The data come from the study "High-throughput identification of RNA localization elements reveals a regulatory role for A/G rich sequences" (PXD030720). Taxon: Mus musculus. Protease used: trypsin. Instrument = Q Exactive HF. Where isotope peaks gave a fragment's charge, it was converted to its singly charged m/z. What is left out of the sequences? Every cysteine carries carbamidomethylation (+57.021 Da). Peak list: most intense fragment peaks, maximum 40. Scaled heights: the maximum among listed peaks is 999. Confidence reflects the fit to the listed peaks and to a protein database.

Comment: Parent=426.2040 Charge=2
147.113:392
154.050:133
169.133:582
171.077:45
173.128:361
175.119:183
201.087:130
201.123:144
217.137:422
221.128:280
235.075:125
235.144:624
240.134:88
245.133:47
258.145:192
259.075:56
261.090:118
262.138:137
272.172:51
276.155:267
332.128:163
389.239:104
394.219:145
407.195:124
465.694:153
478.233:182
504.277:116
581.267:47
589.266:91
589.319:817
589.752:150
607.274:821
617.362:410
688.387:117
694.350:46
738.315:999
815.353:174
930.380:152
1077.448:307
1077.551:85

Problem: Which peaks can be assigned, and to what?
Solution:
147.113 y(1)
276.155 y(2)
407.195 y(3)
478.233 y(4)
607.274 y(5)
738.315 y(6)
245.133 b(2)
258.145 y(2)-H2O
589.266 y(5)-H2O
217.137 a(2)
332.128 internal-MEA

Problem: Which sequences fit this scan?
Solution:
- IMEAMEK: near certain, 99%

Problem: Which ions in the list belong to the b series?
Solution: b2.

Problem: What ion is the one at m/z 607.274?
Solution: The peak at m/z 607.274 belongs to y(5), i.e. the last 5 residues (EAMEK), charge 1+.

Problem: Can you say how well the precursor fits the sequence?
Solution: Calculated m/z: 426.2037; error: +0.7 ppm.